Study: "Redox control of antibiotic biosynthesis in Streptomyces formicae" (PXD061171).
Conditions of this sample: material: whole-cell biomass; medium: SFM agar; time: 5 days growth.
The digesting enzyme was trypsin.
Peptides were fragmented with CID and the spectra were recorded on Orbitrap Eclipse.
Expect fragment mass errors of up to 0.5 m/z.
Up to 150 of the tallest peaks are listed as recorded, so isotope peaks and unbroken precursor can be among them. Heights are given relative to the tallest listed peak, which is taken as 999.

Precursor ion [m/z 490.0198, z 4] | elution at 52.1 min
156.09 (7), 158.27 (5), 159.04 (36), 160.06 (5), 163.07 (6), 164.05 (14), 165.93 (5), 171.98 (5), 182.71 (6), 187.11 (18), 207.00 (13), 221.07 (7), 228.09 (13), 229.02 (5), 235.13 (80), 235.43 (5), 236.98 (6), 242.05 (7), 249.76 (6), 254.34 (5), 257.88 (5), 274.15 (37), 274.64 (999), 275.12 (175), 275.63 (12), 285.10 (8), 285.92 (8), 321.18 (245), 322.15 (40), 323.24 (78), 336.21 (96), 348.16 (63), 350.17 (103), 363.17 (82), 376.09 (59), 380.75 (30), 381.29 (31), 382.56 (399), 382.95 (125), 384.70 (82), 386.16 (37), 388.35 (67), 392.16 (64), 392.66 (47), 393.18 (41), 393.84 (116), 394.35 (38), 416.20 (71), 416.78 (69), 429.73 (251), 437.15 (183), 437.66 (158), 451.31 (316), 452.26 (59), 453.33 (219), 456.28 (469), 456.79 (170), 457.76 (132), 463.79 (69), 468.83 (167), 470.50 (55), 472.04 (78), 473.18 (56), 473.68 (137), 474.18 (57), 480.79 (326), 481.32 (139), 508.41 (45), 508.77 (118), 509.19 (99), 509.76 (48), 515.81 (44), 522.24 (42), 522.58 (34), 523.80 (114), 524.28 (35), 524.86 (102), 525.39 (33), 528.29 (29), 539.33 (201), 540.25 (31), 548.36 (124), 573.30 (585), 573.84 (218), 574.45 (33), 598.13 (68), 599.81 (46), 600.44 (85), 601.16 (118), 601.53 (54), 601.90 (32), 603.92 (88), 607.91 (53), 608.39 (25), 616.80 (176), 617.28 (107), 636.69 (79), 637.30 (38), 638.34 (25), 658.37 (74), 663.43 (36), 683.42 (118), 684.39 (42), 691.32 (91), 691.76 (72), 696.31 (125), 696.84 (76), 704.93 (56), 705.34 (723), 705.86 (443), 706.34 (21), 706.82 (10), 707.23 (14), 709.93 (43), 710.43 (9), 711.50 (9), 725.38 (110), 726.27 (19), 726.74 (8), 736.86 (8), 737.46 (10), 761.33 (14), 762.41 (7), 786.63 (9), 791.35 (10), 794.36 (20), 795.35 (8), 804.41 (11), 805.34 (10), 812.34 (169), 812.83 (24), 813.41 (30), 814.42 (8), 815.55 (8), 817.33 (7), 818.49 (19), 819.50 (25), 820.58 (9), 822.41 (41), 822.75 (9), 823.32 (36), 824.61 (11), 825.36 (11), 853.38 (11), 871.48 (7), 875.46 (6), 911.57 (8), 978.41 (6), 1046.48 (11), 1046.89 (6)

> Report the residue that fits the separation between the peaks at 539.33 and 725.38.
Observed difference: 186.05. Matching residue: tryptophan (W). Residue mass: 186.08.

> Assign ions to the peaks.
451.31 [y1] | 548.36 [y2] | 274.64 [y2++] | 456.28 [y5++] | 573.30 [y7++] | 382.56 [y7+++] | 616.80 [y8++] | 709.93 [y9++] | 473.68 [y9+++] | 539.33 [b2] | 725.38 [b3] | 812.34 [b4] | 523.80 [b6++] | 705.34 [b9++] | 696.31 [b9-H2O++] | 159.04 [imm. W] | 452.26 [y1 isotope] | 540.25 [b2 isotope] | 726.27 [b3 isotope]

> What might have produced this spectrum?
(tmtpro)-AYWSPHPEHPK(tmtpro)
Confidence: 99%

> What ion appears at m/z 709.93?
m/z 709.93 = y9++; the last 9 residues (WSPHPEHPK), charge 2+.

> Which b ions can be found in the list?
b2, b3, b4, b6 and b9.

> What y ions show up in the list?
y1, y2, y5, y7, y8 and y9.

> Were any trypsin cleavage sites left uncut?
Missed cleavages: none.